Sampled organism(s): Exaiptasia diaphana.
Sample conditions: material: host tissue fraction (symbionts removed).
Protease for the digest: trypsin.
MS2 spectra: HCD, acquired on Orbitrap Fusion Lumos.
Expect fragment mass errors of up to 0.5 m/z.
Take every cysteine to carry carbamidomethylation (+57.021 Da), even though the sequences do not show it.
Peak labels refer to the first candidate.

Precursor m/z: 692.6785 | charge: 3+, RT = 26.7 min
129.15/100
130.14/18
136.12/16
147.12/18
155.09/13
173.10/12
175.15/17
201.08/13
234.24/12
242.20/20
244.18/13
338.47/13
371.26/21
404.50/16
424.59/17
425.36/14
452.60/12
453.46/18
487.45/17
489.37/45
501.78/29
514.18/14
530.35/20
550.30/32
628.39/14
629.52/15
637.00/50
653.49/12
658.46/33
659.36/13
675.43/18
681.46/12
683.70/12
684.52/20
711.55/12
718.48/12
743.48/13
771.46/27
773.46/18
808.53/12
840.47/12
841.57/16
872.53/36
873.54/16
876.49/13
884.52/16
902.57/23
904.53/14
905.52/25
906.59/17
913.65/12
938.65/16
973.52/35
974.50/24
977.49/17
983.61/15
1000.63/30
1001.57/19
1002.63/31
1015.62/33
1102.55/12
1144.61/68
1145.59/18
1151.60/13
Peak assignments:
- 155.09: b2-H2O
- 173.10: b2
- 175.15: y1
- 489.37: b9²⁺
- 530.35: y4
- 550.30: y9²⁺
- 653.49: b12²⁺
- 658.46: y5
- 659.36: y5 13C
- 771.46: y6
- 872.53: y7
- 873.54: y7 13C
- 977.49: b9
- 983.61: y8-NH3
- 1000.63: y8
- 1001.57: y8 13C
Best match: ATHDSHAQEVQTLQNQLR
Certainty: 99%
PTMs: none
Chemical formula: C85H138N30O31
Calculated monoisotopic mass: 2075.0144 Da
Precursor mass error: -0.4 ppm
Matched intensity: 27%
Protein's organism: Exaiptasia diaphana
Neutral mass: 2075.014 Da
Residues whose order the peaks leave open: A1-T2, H3-E9, N15-L17